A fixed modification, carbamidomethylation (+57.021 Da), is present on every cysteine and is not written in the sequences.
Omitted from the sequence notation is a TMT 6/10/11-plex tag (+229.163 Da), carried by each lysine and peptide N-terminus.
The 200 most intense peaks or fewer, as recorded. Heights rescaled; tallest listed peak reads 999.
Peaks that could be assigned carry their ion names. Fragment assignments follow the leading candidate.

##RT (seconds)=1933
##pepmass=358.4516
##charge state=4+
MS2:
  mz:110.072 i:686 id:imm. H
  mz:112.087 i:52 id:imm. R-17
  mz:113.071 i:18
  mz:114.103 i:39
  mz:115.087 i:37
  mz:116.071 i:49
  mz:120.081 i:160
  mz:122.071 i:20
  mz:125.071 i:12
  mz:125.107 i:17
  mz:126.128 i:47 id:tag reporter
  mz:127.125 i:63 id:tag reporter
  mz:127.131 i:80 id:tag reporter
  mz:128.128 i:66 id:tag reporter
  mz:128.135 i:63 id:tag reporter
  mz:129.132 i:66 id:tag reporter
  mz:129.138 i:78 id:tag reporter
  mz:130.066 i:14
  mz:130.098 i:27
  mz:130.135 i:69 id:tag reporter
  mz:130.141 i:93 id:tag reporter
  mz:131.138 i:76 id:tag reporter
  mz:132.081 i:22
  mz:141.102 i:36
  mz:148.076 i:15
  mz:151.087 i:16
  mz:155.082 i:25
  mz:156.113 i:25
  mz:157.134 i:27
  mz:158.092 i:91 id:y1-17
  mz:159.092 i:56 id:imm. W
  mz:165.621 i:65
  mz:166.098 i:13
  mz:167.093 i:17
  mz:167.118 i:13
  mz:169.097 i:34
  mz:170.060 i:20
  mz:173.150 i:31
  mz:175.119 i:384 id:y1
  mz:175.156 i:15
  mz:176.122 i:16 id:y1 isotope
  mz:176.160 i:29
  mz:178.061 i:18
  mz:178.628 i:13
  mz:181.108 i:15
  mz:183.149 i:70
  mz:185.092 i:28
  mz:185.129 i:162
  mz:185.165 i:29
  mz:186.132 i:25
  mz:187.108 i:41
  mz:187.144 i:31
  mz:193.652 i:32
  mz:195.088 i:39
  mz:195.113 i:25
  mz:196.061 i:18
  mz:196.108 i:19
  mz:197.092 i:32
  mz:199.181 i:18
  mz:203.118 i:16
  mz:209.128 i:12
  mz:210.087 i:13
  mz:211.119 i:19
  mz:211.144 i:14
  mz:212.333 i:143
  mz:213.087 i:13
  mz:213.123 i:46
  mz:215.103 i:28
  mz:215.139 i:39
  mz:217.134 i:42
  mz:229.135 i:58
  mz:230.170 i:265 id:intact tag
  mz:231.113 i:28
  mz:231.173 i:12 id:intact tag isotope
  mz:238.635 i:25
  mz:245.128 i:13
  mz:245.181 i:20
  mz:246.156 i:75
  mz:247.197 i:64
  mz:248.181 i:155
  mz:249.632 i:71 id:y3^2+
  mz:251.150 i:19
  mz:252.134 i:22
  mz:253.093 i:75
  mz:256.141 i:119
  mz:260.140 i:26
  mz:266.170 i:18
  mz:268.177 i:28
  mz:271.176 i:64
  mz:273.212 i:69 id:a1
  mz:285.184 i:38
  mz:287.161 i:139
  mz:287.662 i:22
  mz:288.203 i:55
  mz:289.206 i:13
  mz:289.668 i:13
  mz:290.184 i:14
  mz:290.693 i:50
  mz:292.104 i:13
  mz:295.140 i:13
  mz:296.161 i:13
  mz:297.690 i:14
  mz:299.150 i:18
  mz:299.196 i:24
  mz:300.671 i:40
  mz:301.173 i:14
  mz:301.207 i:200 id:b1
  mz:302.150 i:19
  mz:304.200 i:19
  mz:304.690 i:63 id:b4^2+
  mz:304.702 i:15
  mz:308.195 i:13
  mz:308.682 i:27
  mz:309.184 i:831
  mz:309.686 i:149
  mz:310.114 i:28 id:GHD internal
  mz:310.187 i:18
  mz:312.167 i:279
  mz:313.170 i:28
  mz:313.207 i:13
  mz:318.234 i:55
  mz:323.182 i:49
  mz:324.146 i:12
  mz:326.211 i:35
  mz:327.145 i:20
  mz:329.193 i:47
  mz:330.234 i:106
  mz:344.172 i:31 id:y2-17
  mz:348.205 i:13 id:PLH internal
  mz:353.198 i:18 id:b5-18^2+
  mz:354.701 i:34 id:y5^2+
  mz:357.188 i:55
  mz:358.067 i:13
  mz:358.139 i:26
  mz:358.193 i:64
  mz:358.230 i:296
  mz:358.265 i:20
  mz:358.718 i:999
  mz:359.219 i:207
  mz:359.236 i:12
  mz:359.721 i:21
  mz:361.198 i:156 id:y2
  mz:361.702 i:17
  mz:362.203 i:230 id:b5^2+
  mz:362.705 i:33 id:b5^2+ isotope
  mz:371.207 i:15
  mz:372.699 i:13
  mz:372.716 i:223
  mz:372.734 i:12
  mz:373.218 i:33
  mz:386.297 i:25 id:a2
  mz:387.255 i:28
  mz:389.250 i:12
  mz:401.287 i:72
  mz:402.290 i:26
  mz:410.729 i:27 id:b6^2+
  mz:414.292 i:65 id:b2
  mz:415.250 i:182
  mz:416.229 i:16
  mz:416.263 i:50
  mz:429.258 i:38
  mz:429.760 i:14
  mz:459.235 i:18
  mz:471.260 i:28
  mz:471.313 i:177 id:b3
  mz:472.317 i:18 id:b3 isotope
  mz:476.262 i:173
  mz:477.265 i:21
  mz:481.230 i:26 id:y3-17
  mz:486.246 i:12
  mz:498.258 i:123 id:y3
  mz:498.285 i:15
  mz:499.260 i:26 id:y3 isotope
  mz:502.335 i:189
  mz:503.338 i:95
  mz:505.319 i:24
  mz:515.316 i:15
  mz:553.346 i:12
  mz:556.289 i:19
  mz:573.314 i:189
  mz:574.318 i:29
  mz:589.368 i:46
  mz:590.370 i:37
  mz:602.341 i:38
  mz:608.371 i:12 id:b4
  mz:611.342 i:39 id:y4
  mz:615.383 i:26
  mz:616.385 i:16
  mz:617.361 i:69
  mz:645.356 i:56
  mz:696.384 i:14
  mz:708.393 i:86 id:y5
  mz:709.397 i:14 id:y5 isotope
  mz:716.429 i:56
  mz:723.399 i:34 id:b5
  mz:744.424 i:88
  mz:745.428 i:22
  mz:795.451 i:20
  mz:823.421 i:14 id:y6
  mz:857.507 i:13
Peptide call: AIGHDPLHWR, probability 99%
Molecular formula: C63[13C]4H100N19[15N]O15
Monoisotopic mass: 1429.7782 Da
Precursor error: -0.6 ppm
Backbone bonds with an ion: 9 of 9
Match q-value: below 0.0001
Order not fixed by the main ion series: none

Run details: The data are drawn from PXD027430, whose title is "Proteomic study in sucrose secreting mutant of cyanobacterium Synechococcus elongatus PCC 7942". The sample comes from Synechococcus elongatus PCC 7942 = FACHB-805. Recorded for this sample: strain: PCC 7942. Protease for the digest: trypsin. MS instrument: Q Exactive HF.